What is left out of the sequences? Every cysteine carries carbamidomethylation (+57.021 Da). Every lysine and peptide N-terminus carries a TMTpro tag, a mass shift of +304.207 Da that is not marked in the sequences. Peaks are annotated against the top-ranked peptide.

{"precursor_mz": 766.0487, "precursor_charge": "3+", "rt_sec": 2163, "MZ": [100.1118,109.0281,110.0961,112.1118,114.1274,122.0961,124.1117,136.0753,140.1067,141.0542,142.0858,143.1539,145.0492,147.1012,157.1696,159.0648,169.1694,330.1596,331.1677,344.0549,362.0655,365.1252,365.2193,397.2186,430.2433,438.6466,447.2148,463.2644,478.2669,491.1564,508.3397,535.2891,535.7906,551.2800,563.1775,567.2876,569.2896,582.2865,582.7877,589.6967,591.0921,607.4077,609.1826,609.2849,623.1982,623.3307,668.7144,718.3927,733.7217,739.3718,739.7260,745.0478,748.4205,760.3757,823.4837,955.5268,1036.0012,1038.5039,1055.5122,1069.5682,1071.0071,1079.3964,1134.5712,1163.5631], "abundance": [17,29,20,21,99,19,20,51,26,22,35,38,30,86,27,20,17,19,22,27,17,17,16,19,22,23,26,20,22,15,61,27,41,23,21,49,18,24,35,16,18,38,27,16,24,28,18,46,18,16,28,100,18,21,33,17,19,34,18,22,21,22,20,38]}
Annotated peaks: {"508.3397": "y2", "607.4077": "y3", "823.4837": "y5", "1163.5631": "y7", "582.2865": "y7^2", "397.2186": "b4^2", "567.2876": "b7^2", "955.5268": "b6-64", "1069.5682": "b7-64", "760.3757": "p-17^3", "136.0753": "Y immonium"}
Sequence: RGQM(ox)PENPY(ph)SEVGK
Assignment confidence: probable
Mods: oxidation on M4 and phosphorylation on Y9 | Formula: C83[13C]14H157N22[15N]4O33PS | Calculated mass: 2295.1216 Da | Mass error: +1.2 ppm | Backbone bonds with an ion: 5 of 13 | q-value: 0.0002 | Source protein: SH3 and multiple ankyrin repeat domains protein 2 (SHANK2, Q9UPX8) | Residues: 981-994 | Measured neutral mass: 2295.124 Da | Order taken from the database: R1-M4, P5-N7, P8-Y9, S10-E11, G13-K14

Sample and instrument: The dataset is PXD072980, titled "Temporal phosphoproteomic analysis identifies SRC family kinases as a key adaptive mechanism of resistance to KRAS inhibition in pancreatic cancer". The sample was taken from Homo sapiens. Recorded for this sample: strain: Panc 04.03; material: pancreatic cancer cells. Protein cleavage by trypsin. Run on Orbitrap Exploris 480, fragmented with HCD.